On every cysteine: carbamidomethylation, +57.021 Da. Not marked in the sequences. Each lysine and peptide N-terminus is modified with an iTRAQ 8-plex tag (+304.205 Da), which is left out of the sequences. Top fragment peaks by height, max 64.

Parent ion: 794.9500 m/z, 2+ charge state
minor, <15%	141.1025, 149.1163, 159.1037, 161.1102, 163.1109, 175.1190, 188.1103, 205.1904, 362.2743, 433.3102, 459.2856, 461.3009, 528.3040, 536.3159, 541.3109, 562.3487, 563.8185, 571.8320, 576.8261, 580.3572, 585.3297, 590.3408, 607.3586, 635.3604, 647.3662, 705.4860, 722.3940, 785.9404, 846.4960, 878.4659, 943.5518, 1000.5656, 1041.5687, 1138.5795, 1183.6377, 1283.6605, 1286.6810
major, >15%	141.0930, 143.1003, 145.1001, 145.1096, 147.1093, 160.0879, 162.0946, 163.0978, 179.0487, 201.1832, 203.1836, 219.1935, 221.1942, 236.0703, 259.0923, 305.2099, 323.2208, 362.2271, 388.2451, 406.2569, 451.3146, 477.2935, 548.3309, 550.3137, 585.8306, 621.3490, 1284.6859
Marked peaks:
451.3146  y1 +K
580.3572  y2 +E
1041.5687  y7
1183.6377  y9 +AA
406.2569  b1 +T
477.2935  b2 +A
548.3309  b3 +A
635.3604  b4 +S
722.3940  b5 +S
1138.5795  b9
562.3487  y2-H2O
459.2856  b2-H2O
785.9404  prec-H2O(2+)
305.2099  tag ion
Sequence: TAASSSSLEK, probability 90%
Formula: C53[13C]14H117N17[15N]2O24 | Calculated monoisotopic mass: 1587.8929 Da | Precursor mass error: -4.7 ppm | Backbone bonds with an ion: 7 of 9 | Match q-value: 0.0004 | Precursor neutral mass: 1587.885 Da | Cleavage: one end was not made by the enzyme | Order not fixed by the main ion series: S6-L8

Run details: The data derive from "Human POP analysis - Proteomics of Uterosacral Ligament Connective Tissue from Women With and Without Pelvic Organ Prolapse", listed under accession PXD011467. Taxonomy: Homo sapiens. Sample conditions: material: uterosacral ligament connective tissue. The digesting enzyme was trypsin. MS instrument: Q Exactive.